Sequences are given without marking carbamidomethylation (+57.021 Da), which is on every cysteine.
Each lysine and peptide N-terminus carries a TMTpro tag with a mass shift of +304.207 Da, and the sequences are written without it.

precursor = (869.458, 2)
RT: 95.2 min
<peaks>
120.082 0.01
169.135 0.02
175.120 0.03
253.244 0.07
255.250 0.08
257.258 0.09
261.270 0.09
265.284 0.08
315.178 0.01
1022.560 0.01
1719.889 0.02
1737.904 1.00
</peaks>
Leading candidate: TLAGNFNPVSEER
Confidence: toss-up, 60%
Peak annotations:
1737.904: prec
175.120: y1
1022.560: b7
120.082: imm. F

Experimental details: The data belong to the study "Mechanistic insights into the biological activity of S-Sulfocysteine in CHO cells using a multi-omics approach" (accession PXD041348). The origin of the sample is Cricetulus griseus. Sample conditions: run type: fraction series; strain: CHO-K1 GS; material: cells; extract: tryptic peptides, high pH reversed-phase fraction; fraction: fraction 2. The protease here was trypsin. The mass spectrometer used for acquisition was timsTOF Pro.